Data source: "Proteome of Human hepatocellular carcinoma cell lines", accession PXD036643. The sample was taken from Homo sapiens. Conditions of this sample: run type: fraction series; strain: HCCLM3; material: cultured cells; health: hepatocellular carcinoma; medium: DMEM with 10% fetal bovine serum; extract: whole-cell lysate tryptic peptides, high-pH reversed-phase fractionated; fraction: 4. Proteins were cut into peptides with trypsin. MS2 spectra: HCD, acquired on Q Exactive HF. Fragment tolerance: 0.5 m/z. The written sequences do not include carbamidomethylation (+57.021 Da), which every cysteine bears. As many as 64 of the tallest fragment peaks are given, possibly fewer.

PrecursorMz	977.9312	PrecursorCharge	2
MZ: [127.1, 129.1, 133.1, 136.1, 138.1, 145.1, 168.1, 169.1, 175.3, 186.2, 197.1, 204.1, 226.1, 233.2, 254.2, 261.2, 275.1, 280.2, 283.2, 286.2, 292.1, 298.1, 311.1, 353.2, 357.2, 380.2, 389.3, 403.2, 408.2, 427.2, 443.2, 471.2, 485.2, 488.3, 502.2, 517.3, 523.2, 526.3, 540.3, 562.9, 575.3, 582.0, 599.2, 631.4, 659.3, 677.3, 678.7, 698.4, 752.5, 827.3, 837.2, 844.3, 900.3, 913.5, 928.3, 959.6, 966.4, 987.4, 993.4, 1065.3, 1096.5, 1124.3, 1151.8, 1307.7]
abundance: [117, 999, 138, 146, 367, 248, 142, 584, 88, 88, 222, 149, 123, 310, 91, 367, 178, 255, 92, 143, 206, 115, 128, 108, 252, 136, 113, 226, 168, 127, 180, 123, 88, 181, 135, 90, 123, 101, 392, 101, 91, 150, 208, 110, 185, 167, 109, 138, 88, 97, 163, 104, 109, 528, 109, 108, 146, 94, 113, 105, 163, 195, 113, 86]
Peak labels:
- y1+ +N, 133.1
- y2+ +F, 280.2
- y3+ +Y, 443.2
- y4+ +P, 540.3
- y5+ +H, 677.3
- y7+ +EC, 966.4
- y8+ +V, 1065.3
- b2+ +YK, 292.1
- b3+ +P, 389.3
- b4+ +V, 488.3
- y4-NH3+, 523.2
- y5-H2O+, 659.3
- b2-NH3+, 275.1
- b4-NH3+, 471.2
- b5-NH3+, 631.4
Plausible peptides:
* YKPVCNQVECHPYFN 0.99
Formula: C87H123N23O25S2
Theoretical neutral mass: 1953.8502 Da
Precursor mass error: -1.2 ppm
Share of listed intensity explained: 23%
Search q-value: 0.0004
Neutral mass: 1953.848 Da
Peptide ends: one end was not made by the enzyme